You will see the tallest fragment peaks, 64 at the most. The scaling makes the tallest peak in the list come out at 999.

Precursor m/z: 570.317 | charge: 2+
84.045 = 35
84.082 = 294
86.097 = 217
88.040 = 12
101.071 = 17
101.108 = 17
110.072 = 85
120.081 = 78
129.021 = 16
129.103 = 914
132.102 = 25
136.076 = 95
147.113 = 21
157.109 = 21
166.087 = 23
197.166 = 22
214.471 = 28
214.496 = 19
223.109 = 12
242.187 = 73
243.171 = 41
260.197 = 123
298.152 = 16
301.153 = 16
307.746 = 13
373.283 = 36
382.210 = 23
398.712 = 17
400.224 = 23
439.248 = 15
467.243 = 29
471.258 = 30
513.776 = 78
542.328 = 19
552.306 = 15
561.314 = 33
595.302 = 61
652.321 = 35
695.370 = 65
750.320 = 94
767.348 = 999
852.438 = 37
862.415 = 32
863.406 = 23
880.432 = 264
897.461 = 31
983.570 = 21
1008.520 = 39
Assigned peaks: Q-NH3 immonium at 84.045; K-NH3 immonium at 84.082; L/I immonium at 86.097; D immonium at 88.040; Q immonium at 101.071; K immonium at 101.108; F immonium at 120.081; y1 at 132.102; Y immonium at 136.076; y2-H2O at 242.187; y2-NH3 at 243.171; y2 at 260.197; b4++ at 298.152; y3 at 373.283; a3 at 439.248; b3 at 467.243; p-H2O++ at 561.314; b4 at 595.302; b5 at 652.321; b6-NH3 at 750.320; b6 at 767.348; a7 at 852.438; b7-H2O at 862.415; b7-NH3 at 863.406; b7 at 880.432; b8 at 1008.520
ID: RYFQGDLKL
Conf.: firm, 99%
Next best: none close
Formula: C53H82N14O14; Share of listed intensity explained: 64%; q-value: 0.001; Protein's organism: Homo sapiens; Order not fixed by the main ion series: R1-F3

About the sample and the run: Taxon: Homo sapiens. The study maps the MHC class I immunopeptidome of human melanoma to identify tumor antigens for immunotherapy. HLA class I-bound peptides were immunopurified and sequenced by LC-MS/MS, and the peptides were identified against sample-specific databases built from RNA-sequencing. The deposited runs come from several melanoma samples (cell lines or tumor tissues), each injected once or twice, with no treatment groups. No digest: the peptides were measured without adding a protease. What were the spectra measured on? orbitrap.